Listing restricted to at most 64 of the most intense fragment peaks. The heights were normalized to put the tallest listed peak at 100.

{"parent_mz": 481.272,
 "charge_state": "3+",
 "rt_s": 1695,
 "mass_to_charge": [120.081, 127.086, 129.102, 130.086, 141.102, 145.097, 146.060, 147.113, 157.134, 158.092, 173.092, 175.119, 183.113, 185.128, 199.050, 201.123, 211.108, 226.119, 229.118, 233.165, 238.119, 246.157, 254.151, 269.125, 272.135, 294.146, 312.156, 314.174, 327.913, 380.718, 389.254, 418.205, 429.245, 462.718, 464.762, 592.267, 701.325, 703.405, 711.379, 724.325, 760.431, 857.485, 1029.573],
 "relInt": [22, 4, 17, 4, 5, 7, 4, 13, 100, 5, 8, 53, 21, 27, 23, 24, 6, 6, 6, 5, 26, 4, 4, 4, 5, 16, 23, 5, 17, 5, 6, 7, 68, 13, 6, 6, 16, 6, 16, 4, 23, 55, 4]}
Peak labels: 129.102 is y1-H2O+; 130.086 is y1-NH3+; 145.097 is int TA-CO; 147.113 is y1+; 157.134 is a2+; 173.092 is int TA; 183.113 is int VT-H2O; 185.128 is b2+; 201.123 is int VT; 211.108 is int EV-H2O; 226.119 is int APG; 229.118 is int EV; 269.125 is int PGGG; 314.174 is b3+; 380.718 is y8++; 389.254 is y3+; 429.245 is y9++; 464.762 is y10++; 703.405 is y7+; 760.431 is y8+; 857.485 is y9+; 1029.573 is y11+
Best hit: AIEVTAPGGGSLNKK - very strong, 99%
Modifications: none
Theoretical neutral mass: 1440.7936 Da
Cleavages seen: 9 of 14
Observed mass: 1440.794 Da
Stretches of unproven order: A1-I2, G9-L12, N13-K14

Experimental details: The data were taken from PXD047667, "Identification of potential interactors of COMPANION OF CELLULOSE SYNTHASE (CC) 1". This one is from Arabidopsis thaliana. The sample: material: seedlings; time: 10 days growth; medium: liquid half-strength Murashige and Skoog with 1% sucrose; extract: microsomal fraction, anti-GFP immunoprecipitation. enzyme=trypsin. Spectra were acquired by HCD fragmentation; the instrument was Q Exactive HF.